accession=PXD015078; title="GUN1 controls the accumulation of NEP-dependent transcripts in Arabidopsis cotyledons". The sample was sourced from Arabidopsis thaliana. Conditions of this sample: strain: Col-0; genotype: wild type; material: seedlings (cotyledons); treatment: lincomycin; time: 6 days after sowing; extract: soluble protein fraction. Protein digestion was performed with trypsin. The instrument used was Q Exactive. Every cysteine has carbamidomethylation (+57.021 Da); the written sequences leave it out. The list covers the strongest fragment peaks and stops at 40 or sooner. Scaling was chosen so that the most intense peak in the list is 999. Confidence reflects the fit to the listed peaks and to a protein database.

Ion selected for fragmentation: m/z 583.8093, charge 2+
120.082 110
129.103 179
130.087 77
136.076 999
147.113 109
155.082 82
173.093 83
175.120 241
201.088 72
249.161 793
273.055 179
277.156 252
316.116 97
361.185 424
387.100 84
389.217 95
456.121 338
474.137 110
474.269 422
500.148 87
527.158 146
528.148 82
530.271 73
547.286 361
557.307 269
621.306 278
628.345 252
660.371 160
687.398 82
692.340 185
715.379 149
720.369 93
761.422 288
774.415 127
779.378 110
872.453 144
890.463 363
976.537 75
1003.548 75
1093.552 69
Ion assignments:
| m/z | ion |
|---|---|
| 147.113 | y1 +K |
| 389.217 | y3 +NQ |
| 547.286 | y5 +GT |
| 660.371 | y6 +L |
| 761.422 | y7 +T |
| 890.463 | y8 +E |
| 1003.548 | y9 +L |
| 277.156 | b2 +YL |
| 129.103 | y1-H2O |
| 130.087 | y1-NH3 |
| 872.453 | y8-H2O |
| 249.161 | a2 |
| 136.076 | imm Y |
Proposed peptide: YLETLGTNQK
Chance of being right: 99%
Modified residues: none
Calculated monoisotopic mass: 1165.5979 Da
Bonds covered: 7 of 9
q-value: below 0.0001
Neutral mass: 1165.604 Da
Residues the ladder does not order: G6-T7, N8-Q9